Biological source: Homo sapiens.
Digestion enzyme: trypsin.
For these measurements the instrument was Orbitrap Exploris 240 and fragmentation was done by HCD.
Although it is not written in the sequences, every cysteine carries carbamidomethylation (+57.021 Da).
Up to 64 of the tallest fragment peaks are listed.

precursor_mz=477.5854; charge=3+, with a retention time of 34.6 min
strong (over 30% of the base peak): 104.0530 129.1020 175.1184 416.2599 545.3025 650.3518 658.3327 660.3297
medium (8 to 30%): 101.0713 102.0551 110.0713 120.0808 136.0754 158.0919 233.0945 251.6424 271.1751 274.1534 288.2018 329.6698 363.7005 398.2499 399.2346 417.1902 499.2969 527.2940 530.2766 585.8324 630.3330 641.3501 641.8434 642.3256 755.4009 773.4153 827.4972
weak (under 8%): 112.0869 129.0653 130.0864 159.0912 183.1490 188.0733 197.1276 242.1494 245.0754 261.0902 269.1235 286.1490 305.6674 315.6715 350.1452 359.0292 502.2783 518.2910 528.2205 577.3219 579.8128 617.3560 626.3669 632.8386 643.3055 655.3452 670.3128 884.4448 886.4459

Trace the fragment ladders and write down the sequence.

The precursor at m/z 477.5854, charge 3+, has a neutral mass of 1429.734 Da.

Beginning at water plus a proton (19.018), read the y ions from the C-terminus:
y1 175.1184: +156.1006 = R
y2 288.2018: +113.0834 = L/I
y3 416.2599: +128.0581 = Q
y4 545.3025: +129.0426 = E
y5 660.3297: +115.0272 = D
y6 773.4153: +113.0856 = L/I
What remains between the final y ion and the whole peptide (MH+)? 657.33 = a gap (residues unknown)

b series, read from the N-terminus, beginning at a proton (1.007):
b2 261.0902: +260.0829 = possibly E + M (order not shown)
b3 417.1902: +156.1000 = R
b4 530.2766: +113.0864 = L/I
b5 658.3327: +128.0561 = Q
b7 886.4459: +228.1132 = possibly D + L/I, or E + V, or M + P (order not shown)

Sequence with mass gaps: [gap 260.0829]RLQLDEQLR. L = Leu or Ile.

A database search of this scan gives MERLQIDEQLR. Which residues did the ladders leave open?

260.0829 = ME (calculated 260.083)
Calculated mass 1429.735 Da; observed 1429.734 Da.

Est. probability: 0.99
Interpreted peaks: 101.07: Imm-Q, 102.06: Imm-E, 104.05: Imm-M, 112.09: Imm-R-NH3, 158.09: y1-NH3, 175.12: y1, 233.09: a2, 242.15: internal LQ, 245.08: internal DE, 261.09: b2, 271.18: y2-NH3, 286.15: internal ER, 288.20: y2, 329.67: b5^2+, 398.25: y3-H2O, 399.23: y3-NH3, 416.26: y3, 417.19: b3, 502.28: a4, 527.29: y4-H2O, 530.28: b4, 545.30: y4, 577.32: y9-NH3^2+, 585.83: y9^2+, 630.33: a5, 641.35: y10-H2O^2+, 641.84: y10-NH3^2+, 642.33: y5-H2O, 643.31: y5-NH3, 650.35: y10^2+, 658.33: b5, 660.33: y5, 755.40: y6-H2O, 773.42: y6, 884.44: y7-NH3, 886.45: b7